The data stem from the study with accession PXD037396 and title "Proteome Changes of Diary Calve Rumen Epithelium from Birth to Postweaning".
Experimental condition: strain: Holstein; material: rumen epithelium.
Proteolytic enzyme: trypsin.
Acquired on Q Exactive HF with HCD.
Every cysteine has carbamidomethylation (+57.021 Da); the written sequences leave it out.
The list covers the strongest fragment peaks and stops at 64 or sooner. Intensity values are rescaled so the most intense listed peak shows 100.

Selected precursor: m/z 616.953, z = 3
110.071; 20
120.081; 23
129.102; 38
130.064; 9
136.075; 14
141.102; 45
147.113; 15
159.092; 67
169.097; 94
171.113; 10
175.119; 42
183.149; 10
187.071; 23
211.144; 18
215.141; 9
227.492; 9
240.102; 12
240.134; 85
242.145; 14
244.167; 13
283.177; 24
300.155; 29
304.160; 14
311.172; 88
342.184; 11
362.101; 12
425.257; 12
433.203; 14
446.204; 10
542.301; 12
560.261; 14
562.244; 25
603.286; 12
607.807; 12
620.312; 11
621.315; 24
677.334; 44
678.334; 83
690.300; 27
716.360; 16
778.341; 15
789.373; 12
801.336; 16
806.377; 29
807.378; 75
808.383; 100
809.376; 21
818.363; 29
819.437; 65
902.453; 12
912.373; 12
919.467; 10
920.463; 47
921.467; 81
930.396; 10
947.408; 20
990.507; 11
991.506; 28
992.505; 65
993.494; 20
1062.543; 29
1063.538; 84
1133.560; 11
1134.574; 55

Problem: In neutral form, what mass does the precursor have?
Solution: Neutral mass: 1847.837 Da; formula: (m/z − 1.00728) × 3.

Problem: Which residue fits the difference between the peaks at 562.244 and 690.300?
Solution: Observed 128.056, residue mass 128.059, matched to glutamine (Q).

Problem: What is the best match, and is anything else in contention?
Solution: IKDMDLWEQQEEER
Probability correct: 99%
Not ruled out: none in contention

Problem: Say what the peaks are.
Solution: 159.092: immonium W; 175.119: y1; 304.160: y2; 433.203: y3; 562.244: y4; 603.286: b5; 690.300: y5; 716.360: b6; 801.336: y6-NH3; 818.363: y6; 902.453: b7; 930.396: y7-NH3; 947.408: y7

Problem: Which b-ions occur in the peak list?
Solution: b5, b6 and b7.

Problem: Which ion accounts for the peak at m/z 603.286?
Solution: At m/z 603.286: b5, corresponding to the first 5 residues (IKDMD), charge 1+.

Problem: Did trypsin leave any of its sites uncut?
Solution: After K2; 1 in total.